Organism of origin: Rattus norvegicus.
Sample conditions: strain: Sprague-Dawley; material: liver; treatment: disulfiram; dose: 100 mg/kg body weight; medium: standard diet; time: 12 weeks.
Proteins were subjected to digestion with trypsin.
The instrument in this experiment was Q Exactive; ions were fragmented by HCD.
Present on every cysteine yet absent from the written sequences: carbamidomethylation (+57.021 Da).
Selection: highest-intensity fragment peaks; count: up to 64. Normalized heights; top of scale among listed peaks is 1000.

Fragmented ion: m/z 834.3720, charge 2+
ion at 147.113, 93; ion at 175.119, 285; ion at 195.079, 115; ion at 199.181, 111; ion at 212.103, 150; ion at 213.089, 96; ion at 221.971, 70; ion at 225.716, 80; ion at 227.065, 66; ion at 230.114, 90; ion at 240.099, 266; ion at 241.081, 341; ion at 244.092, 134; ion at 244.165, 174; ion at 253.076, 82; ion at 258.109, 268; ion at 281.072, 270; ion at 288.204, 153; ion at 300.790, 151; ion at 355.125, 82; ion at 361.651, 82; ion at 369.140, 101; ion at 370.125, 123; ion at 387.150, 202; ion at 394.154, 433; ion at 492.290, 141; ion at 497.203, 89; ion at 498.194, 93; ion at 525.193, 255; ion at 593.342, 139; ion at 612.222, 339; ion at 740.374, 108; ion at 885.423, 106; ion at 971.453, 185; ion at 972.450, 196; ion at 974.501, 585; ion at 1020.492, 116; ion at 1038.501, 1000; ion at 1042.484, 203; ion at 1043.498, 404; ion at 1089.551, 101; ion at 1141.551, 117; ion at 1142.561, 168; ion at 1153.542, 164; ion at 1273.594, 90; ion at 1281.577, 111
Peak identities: 1038.501 is y9 | 974.501 is y9-CH4SO | 241.081 is b2-NH3 | 612.222 is b5-H2O | 175.119 is y1 | 258.109 is b2 | 240.099 is b2-H2O | 387.150 is b3 | 1153.542 is y10 | 288.204 is y2 | 492.290 is y4 | 593.342 is y5 | 244.092 is internal QD | 370.125 is b3-NH3 | 1020.492 is y9-H2O | 1281.577 is y11 | 740.374 is y6 | 369.140 is b3-H2O | 213.089 is internal DP | 230.114 is a2 | 497.203 is b4-H2O
Matches: {"QEEQDPSNM(ox)TGFLR": 0.99}
Formula: C68H106N20O27S
Monoisotopic mass: 1666.7257 Da
Error: +2.2 ppm
Bond coverage: 9 of 13
Source protein: Solute carrier organic anion transporter family member 1B2 (Slco1b2, Q9QZX8)
Protein's organism: Rattus norvegicus
Observed mass: 1666.729 Da